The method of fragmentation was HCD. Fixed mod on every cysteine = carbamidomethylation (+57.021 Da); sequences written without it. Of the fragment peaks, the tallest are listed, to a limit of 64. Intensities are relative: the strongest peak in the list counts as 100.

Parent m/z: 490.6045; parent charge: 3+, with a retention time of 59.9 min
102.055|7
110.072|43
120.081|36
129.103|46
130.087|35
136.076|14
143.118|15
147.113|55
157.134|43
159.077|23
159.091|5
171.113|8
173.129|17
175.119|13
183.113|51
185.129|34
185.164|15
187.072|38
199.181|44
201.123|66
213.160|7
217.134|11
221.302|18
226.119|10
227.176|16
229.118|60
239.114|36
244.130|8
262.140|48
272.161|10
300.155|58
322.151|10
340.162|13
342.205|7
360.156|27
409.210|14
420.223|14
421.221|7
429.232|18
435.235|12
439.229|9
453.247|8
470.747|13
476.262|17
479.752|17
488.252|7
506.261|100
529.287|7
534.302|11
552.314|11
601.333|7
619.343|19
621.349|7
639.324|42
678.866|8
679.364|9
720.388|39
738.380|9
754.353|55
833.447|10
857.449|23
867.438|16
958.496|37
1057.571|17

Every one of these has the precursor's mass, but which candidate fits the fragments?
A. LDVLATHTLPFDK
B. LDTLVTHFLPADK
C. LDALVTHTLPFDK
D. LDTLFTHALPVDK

Answer: C

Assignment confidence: 0.99
Fragment ions: {"110.072": "imm H", "120.081": "imm F", "129.103": "y1-H2O", "130.087": "y1-NH3", "147.113": "y1", "157.134": "internal AL-CO", "159.077": "internal DA-CO", "185.129": "internal AL", "185.164": "internal LV-CO", "187.072": "internal DA", "201.123": "a2", "213.160": "internal LV", "229.118": "b2", "239.114": "internal TH", "244.130": "y2-H2O", "262.140": "y2", "272.161": "a3", "300.155": "b3", "322.151": "internal THT-H2O", "340.162": "internal THT", "360.156": "internal PFD", "409.210": "y3", "420.223": "y7-H2O(2+)", "429.232": "y7(2+)", "439.229": "internal VTHT", "453.247": "internal THTL", "470.747": "y8-H2O(2+)", "479.752": "y8(2+)", "488.252": "y4-H2O", "506.261": "y4", "529.287": "y9(2+)", "601.333": "y5-H2O", "619.343": "y5", "621.349": "y11(2+)", "678.866": "y12(2+)", "679.364": "y12(2+) isotope", "720.388": "y6", "833.447": "b8-H2O", "857.449": "y7", "958.496": "y8", "1057.571": "y9"}